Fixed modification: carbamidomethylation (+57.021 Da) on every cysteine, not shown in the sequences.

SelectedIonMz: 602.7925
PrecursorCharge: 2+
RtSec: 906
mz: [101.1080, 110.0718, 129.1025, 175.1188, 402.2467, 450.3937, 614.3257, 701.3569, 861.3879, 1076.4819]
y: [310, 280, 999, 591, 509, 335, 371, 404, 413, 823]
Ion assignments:
- 101.11: a1
- 175.12: y1
- 402.25: y3
- 614.33: y5
- 701.36: y6
- 861.39: y7
- 1076.48: y9
Leading candidate: KSQCSPDVQR 99%
PTMs: only the fixed ones
Molecular formula: C47H81N17O18S
Mass error: +3.2 ppm
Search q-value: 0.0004
Organism: Equus caballus
Measured neutral mass: 1203.570 Da
Stretches of unproven order: S2-Q3, P6-D7, V8-Q9

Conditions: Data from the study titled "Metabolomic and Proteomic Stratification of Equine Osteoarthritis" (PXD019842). The biological material was derived from Equus caballus. Synovial fluid treated with hyaluronidase and filtered; native or ProteoMiner-depleted; trypsin (plus Lys-C for depleted) digestion; nanoLC Q Exactive, 60, 90 or 120 min gradients. Recorded for this sample: material: synovial fluid; extract: native (no depletion). The sample was digested using trypsin. Tandem mass spectra were obtained on Q Exactive.